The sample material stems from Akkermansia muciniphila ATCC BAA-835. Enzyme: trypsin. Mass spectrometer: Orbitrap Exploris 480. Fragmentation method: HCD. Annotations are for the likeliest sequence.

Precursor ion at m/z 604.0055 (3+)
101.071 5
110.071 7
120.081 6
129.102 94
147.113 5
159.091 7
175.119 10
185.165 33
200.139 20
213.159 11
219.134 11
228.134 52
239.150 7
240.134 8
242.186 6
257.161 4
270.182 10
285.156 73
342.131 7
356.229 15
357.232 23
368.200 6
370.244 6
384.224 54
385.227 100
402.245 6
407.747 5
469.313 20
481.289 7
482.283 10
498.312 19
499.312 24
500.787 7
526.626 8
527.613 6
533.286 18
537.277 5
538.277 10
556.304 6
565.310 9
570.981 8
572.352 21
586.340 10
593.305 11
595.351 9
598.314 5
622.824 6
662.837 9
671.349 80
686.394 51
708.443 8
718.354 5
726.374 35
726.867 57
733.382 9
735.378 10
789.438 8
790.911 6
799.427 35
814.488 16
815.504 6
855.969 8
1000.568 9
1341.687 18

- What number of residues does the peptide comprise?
  15 residues long.

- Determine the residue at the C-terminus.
  That is arginine (R).

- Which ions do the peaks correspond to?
  y1	175.119
y3	402.245
y5	572.352
y6	686.394
y7	814.488
y7++	407.747
y8	1000.568
y8++	500.787
y9++	565.310
y10++	622.824
y11	1341.687
y11++	671.349
y12++	735.378
y13++	799.427
y13+++	533.286
y14++	855.969
y14+++	570.981
b2	213.159
b4	469.313
y9-H2O++	556.304
y11-NH3++	662.837
y12-H2O++	726.374
y12-NH3++	726.867
y13-NH3++	790.911
a2	185.165
int(IN-CO)	200.139
int(IN)	228.134
int(LK)	242.186
int(KQ)	257.161
int(NGI)	285.156
int(PDE)	342.131
int(LKQ)	370.244
immonium Q	101.071
immonium W	159.091

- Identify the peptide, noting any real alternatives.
  1) VLKQPDEWKNGINIR [99%]